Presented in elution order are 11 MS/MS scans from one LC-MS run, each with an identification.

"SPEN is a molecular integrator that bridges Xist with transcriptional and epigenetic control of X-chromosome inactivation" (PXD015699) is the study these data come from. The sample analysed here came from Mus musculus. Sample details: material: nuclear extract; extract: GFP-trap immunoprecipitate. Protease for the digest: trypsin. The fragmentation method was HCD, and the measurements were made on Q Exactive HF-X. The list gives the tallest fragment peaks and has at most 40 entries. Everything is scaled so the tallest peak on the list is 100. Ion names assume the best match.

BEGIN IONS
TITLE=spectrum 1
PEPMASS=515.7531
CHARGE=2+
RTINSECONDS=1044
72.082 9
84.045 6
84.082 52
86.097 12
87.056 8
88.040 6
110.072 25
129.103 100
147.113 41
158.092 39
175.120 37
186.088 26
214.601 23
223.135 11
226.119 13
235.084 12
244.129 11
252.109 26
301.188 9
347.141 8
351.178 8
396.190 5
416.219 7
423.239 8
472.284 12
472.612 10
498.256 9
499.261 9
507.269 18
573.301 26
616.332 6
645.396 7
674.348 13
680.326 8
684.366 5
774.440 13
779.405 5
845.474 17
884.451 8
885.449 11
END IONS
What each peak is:
147.113: y1
680.326: y6
779.405: y7
252.109: b2
351.178: b3
129.103: y1-H2O
616.332: y6-CH4SO
235.084: b2-NH3
87.056: a1
72.082: imm V
84.045: imm E-H2O
84.082: imm K-NH3
110.072: imm H
Candidate sequences: {"NHVASVEM[Oxidation]K": "90%"}
Modifications: oxidation on M8
Calculated monoisotopic mass: 1029.4913 Da
Cleavages seen: 3 of 8

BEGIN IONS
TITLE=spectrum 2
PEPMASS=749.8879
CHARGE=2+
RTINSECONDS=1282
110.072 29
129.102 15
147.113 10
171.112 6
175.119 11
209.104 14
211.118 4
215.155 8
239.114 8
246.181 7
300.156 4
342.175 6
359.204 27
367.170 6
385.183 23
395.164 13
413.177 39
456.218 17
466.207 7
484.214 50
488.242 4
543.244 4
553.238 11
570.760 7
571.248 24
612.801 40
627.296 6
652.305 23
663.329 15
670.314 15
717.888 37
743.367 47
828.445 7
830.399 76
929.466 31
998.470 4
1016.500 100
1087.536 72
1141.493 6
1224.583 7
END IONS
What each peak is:
147.113: y1
246.181: y2
828.445: y7
171.112: b2
300.156: b3
543.244: b5
570.760: b10++
627.296: b11++
129.102: y1-H2O
488.242: b9-H2O++
717.888: prec-CH4SO++
110.072: imm H
Candidate sequences: {"LGEENKGHQM[Oxidation]LVK": "90%"}
Modifications: oxidation on M10
Calculated monoisotopic mass: 1497.7610 Da
Cleavages seen: 7 of 12
Apparently also in the isolation window: SSTHASVSPASEPSR [z=2] - y1 175.119, y3 359.204, b4 413.177, b5 484.214, b6 571.248, b7 670.314, y7 743.367, y8 830.399, y9 929.466, y10 1016.500, y11 1087.536

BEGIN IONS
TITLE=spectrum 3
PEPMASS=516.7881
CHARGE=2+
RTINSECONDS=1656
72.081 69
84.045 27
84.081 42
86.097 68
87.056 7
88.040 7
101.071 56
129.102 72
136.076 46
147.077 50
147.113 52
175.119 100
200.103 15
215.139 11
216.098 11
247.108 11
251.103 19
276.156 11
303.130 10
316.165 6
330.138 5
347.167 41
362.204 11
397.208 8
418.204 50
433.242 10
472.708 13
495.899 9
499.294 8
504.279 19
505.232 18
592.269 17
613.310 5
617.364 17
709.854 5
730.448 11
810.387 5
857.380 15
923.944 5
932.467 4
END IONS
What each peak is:
147.113: y1
362.204: y3
433.242: y4
504.279: y5
617.364: y6
730.448: y7
303.130: b3
129.102: y1-H2O
147.077: a2
84.045: imm Q-NH3
84.081: imm K-NH3
86.097: imm L/I
101.071: imm Q
Candidate sequences: {"SSQLLAASQK": "99%"}
Modifications: none
Calculated monoisotopic mass: 1031.5611 Da
Cleavages seen: 6 of 9

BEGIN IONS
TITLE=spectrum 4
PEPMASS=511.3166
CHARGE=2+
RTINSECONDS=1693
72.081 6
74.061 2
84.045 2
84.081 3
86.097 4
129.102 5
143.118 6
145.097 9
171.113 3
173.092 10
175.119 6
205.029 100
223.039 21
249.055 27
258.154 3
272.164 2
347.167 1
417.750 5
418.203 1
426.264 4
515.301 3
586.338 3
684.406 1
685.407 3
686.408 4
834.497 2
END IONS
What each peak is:
175.119: y1
426.264: y7++
171.113: b2
834.497: y7-NH3
417.750: y7-NH3++
143.118: a2
72.081: imm V
86.097: imm L/I
Candidate sequences: {"AVPIRVNPR": "90%"}
Modifications: none
Calculated monoisotopic mass: 1020.6192 Da
Cleavages seen: 2 of 8

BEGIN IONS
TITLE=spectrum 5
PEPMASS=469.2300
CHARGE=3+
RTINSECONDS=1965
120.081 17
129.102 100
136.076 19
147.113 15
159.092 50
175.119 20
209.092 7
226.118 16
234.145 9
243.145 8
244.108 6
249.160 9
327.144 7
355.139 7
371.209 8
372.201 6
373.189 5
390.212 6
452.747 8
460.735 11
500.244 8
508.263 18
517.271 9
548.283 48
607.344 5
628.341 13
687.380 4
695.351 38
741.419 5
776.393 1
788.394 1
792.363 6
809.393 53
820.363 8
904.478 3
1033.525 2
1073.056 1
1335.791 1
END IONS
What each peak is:
147.113: y1
234.145: y2
371.209: y3
500.244: y4
628.341: y5
741.419: y6
904.478: y7
452.747: y7++
1033.525: y8
517.271: y8++
129.102: y1-H2O
508.263: y8-H2O++
355.139: b3-H2O
136.076: imm Y
159.092: imm W
Candidate sequences: {"EGWEYLKEHSK": "99%"}
Modifications: none
Calculated monoisotopic mass: 1404.6674 Da
Cleavages seen: 8 of 10
Apparently also in the isolation window: KNFPFER [z=2] - y1 175.119, b2 243.145, b3 390.212, y4 548.283, y5 695.351, y6 809.393

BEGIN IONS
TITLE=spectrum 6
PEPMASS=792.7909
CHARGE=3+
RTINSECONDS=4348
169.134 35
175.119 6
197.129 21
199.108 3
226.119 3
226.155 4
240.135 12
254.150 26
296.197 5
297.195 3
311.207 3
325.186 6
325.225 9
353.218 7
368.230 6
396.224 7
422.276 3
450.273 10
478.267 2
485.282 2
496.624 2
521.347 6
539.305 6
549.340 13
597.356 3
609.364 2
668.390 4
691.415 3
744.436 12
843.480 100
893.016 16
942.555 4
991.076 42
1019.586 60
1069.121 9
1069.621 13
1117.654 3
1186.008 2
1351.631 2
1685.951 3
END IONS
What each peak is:
175.119: y1
539.305: y10++
744.436: y14++
1685.951: y16
843.480: y16++
893.016: y17++
942.555: y18++
991.076: y19++
1019.586: y20++
1069.121: y21++
1117.654: y22++
240.135: b3
396.224: b5
691.415: b8
368.230: a5
169.134: int. PV-CO
197.129: int. PV
199.108: int. PT
226.119: int. GAP
254.150: int. PVG
296.197: int. PVV
325.186: int. APVG
353.218: int. VGPV
450.273: int. PVGPV
549.340: int. PVGPVV
609.364: int. PTPTVL
1069.621: y21++ M+1
Candidate sequences: {"AAPVGPVVPTPTVLPMGAPVPRPR": "90%"}
Modifications: none
Calculated monoisotopic mass: 2375.3511 Da
Cleavages seen: 10 of 23

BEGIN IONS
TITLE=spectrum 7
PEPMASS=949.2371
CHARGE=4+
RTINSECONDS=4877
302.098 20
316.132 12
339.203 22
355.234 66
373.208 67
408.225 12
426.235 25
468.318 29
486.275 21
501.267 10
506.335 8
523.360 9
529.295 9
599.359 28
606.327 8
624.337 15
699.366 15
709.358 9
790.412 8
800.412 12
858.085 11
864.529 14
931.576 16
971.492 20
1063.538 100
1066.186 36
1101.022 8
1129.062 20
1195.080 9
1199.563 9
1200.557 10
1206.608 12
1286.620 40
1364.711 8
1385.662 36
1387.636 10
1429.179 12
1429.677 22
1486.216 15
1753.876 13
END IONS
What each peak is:
373.208: y3
529.295: y5
1364.711: y13
971.492: y19++
1063.538: y21++
709.358: y21+++
1129.062: y22++
1286.620: y25++
858.085: y25+++
1385.662: y27++
1429.179: y28++
355.234: b3
468.318: b4
599.359: b5
1206.608: b23-H2O++
316.132: int. PSM
339.203: int. PQL
426.235: int. PQLS
486.275: int. LQLM
624.337: int. PQLSPT
1429.677: y28++ M+1
Candidate sequences: {"ILQLMPQLSPTPSMMPSPNSHAAGFKGFGLEGVPEK": "90%"}
Modifications: none
Calculated monoisotopic mass: 3792.9041 Da
Cleavages seen: 12 of 35

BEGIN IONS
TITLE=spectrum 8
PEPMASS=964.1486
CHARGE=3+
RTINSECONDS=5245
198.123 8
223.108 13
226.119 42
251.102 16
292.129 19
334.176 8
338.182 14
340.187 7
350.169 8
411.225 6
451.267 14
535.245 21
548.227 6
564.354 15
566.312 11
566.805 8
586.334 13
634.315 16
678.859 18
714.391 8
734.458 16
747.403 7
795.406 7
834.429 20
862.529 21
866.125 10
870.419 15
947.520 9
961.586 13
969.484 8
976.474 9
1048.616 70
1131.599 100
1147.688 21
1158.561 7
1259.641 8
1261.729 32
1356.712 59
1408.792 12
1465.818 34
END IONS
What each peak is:
535.245: y5
634.315: y6
747.403: y7
834.429: y8
947.520: y9
1131.599: y11
566.312: y11++
1259.641: y12
1356.712: y13
678.859: y13++
251.102: b2
350.169: b3
976.474: b9
548.227: b5-H2O
1158.561: b11-H2O
223.108: a2
198.123: int. PQ-CO
226.119: int. PQ
340.187: int. PEL
411.225: int. PELA
Candidate sequences: {"SYVSEPELASLSGDVPQPSLSLVGSESR": "90%"}
Modifications: none
Calculated monoisotopic mass: 2889.4244 Da
Cleavages seen: 11 of 27
Apparently also in the isolation window: GLYQGFNVSVQGIIIYR [z=2] - b3 334.176, y2 338.182, y3 451.267, y4 564.354, y6 734.458, y8 961.586, y9 1048.616, y10 1147.688, y11 1261.729, y12 1408.792, y13 1465.818

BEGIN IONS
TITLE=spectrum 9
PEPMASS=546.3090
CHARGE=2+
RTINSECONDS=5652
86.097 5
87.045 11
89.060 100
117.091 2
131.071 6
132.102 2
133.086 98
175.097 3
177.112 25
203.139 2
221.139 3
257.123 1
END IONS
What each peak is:
132.102: y1
203.139: y2
257.123: b3
86.097: imm L/I
Candidate sequences: {"NAAVFSSVLAL": "90%"}
Modifications: none
Calculated monoisotopic mass: 1090.6023 Da
Cleavages seen: 3 of 10

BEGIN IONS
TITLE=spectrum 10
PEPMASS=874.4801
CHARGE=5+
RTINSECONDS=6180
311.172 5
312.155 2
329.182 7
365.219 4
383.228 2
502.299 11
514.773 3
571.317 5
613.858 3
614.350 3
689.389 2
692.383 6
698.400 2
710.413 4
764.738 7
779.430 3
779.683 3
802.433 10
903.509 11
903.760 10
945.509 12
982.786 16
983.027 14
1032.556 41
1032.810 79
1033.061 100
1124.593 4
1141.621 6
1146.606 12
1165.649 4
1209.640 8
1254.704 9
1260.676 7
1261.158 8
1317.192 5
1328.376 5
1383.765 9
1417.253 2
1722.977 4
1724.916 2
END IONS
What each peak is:
502.299: y4
1383.765: y12
692.383: y12++
1146.606: y20++
764.738: y20+++
802.433: y21+++
1317.192: y23++
1417.253: y25++
329.182: b3
514.773: b9++
1141.621: b10
571.317: b10++
1254.704: b11
311.172: b3-H2O
312.155: b3-NH3
1124.593: b10-NH3
383.228: int. PALT
Candidate sequences: {"LQSLSDDLRLLPALTVLDIHDNQLTSLPSAIRELDNLQK": "90%"}
Modifications: none
Calculated monoisotopic mass: 4367.3700 Da
Cleavages seen: 10 of 38

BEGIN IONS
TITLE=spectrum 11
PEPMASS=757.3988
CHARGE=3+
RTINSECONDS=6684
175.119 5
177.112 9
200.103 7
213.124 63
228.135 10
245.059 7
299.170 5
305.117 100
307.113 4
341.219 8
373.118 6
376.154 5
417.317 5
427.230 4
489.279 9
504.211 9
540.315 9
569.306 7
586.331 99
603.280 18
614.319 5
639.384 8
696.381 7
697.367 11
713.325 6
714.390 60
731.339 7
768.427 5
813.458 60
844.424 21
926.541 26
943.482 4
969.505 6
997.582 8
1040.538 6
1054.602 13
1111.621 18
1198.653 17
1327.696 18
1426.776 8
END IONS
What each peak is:
175.119: y1
586.331: y5
813.458: y7
926.541: y8
997.582: y9
569.306: y5-NH3
341.219: int. IIN
Candidate sequences: {"SPWIETEIGYPAIINKEGPR": "90%"}
Modifications: none
Calculated monoisotopic mass: 2269.1743 Da
Cleavages seen: 5 of 19